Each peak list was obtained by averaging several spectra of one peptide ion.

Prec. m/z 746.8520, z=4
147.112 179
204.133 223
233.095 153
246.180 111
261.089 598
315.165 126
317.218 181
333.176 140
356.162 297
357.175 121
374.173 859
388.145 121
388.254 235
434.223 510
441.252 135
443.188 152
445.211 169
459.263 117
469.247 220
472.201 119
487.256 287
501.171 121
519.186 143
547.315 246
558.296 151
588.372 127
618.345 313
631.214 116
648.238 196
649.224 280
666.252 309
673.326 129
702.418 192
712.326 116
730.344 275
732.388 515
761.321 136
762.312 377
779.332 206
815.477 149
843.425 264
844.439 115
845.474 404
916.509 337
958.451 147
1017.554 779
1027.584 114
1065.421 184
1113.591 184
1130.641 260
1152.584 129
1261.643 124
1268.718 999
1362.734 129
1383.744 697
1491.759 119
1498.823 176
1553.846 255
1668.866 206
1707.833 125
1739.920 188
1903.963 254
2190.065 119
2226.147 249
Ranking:
  ADNSMFIGNDPVTDETM[Oxidation]ITALNALTEGK - more likely than not
  ADNSMFIGNDP[Oxidation]VTDETMITALNALTEGK - less likely
The site of the modification is ambiguous.
Protein: Biopolymer transport protein ExbD (exbD, P0ABV2); Position in protein: 70-97; Protein's organism: Escherichia coli
Matched peaks for the leading candidate: 147.11 [y1], 204.13 [y2], 333.18 [y3], 434.22 [y4], 547.32 [y5], 618.35 [y6], 732.39 [y7], 845.47 [y8], 916.51 [y9], 1017.55 [y10], 1130.64 [y11], 388.15 [b4], 519.19 [b5], 666.25 [b6], 779.33 [b7], 1065.42 [b10], 315.17 [y3-H2O], 501.17 [b5-H2O], 648.24 [b6-H2O], 649.22 [b6-NH3], 761.32 [b7-H2O], 762.31 [b7-NH3]

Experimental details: In terms of species, the sample is from Escherichia coli. How were the ions fragmented? By HCD.